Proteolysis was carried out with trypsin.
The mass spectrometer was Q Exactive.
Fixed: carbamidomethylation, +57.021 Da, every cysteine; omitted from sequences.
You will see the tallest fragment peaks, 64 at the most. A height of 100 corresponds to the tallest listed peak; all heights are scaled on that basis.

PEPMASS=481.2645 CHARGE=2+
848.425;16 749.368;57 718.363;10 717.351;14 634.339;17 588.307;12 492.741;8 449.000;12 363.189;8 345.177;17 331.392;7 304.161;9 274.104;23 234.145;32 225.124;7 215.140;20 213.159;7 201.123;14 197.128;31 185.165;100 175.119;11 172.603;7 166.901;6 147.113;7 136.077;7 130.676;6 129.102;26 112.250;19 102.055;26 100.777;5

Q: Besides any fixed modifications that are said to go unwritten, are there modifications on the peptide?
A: None.

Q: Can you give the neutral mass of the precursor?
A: From (m/z − 1.00728) × 2 we get 960.514 Da.

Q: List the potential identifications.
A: IVDGTIESK
Confidence in the match: 99%

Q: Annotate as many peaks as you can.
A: {"102.055": "immonium E", "129.102": "y1-H2O", "147.113": "y1", "185.165": "a2", "197.128": "int. TI-H2O", "213.159": "b2", "215.140": "int. TI", "234.145": "y2", "274.104": "int. DGT", "345.177": "y3-H2O", "363.189": "y3", "634.339": "y6", "749.368": "y7"}

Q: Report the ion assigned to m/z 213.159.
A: The peak at m/z 213.159 is the ion b2, which here means the first 2 residues (IV), charge 1+.

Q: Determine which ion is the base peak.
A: m/z: 185.165 | Ion: a2 | Description: the first 2 residues (IV), charge 1+, minus CO

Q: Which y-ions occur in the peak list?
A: y1, y2, y3, y6 and y7.

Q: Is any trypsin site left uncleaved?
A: None were missed.